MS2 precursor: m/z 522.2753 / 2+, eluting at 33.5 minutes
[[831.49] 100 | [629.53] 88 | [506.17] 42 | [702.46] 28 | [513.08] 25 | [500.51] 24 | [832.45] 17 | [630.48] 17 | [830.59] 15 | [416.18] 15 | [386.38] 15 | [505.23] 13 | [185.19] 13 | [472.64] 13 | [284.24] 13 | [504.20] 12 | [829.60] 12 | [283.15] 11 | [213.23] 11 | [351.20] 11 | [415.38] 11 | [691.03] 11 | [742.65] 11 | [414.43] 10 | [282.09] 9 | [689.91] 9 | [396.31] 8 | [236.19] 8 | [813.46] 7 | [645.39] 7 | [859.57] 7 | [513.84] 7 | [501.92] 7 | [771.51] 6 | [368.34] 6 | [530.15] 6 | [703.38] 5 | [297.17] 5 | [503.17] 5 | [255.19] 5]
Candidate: VLEGM(ox)DVVR(+10) [99%]
PTMs: oxidation on M5 and a heavy SILAC label on R9
Precursor error: +0.4 ppm
Intensity explained: 35%
Cleavages seen: 5 of 8
Residues whose order the peaks leave open: V1-L2, M5-V7
Matched peaks: 185.19 y1 or a2; 213.23 b2; 284.24 y2; 416.18 y7++; 645.39 y5; 702.46 y6; 703.38 y6 13C; 813.46 y7-H2O; 831.49 y7; 832.45 y7 13C; 859.57 b8

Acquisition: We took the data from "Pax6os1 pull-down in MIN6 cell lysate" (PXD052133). The origin of the sample is Mus musculus. Conditions of this sample: strain: MIN6; material: cell lysate; treatment: RNA pull-down; bait: Pax6os1 (heavy) mixed with Slc16a1 3' UTR control (light). The digest was prepared with trypsin. Measured on Orbitrap Fusion (CID). Fragments were measured at unit resolution, so match them within 0.5 m/z.